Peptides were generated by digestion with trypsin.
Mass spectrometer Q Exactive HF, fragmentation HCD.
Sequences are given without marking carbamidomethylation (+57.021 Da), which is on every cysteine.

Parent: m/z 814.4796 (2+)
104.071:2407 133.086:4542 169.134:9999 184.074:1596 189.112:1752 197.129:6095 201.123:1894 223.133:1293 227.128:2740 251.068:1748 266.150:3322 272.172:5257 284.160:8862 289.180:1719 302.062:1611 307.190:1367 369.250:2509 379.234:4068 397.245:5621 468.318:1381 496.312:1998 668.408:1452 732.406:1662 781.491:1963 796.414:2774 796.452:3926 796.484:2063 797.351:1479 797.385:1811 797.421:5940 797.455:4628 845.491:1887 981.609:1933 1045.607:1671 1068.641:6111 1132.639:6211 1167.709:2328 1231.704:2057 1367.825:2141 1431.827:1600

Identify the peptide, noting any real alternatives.
PVSLVSSLISM[Oxidation]ILPR
Match confidence: 99%

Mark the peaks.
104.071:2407 [unassigned] 133.086:4542 [unassigned] 169.134:9999 [a2] 184.074:1596 [unassigned] 189.112:1752 [unassigned] 197.129:6095 [b2] 201.123:1894 [SL internal] 223.133:1293 [unassigned] 227.128:2740 [unassigned] 251.068:1748 [unassigned] 266.150:3322 [b3-H2O] 272.172:5257 [y2] 284.160:8862 [b3] 289.180:1719 [unassigned] 302.062:1611 [unassigned] 307.190:1367 [unassigned] 369.250:2509 [a4] 379.234:4068 [b4-H2O] 397.245:5621 [b4] 468.318:1381 [a5] 496.312:1998 [b5] 668.408:1452 [y6-CH4SO] 732.406:1662 [y6] 781.491:1963 [y7-CH4SO] 796.414:2774 [unassigned] 796.452:3926 [unassigned] 796.484:2063 [unassigned] 797.351:1479 [unassigned] 797.385:1811 [unassigned] 797.421:5940 [unassigned] 797.455:4628 [unassigned] 845.491:1887 [y7] 981.609:1933 [y9-CH4SO] 1045.607:1671 [y9] 1068.641:6111 [y10-CH4SO] 1132.639:6211 [y10] 1167.709:2328 [y11-CH4SO] 1231.704:2057 [y11] 1367.825:2141 [y13-CH4SO] 1431.827:1600 [y13]

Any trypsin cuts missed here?
No missed cleavages.

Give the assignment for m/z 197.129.
mz=197.129; ion=b2; description=the first 2 residues (PV), charge 1+

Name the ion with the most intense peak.
You are looking at a2 at m/z 169.134, which corresponds to the first 2 residues (PV), charge 1+, minus CO.

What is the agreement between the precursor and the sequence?
The calculated m/z comes out at 814.4762, for an error of +4.2 ppm.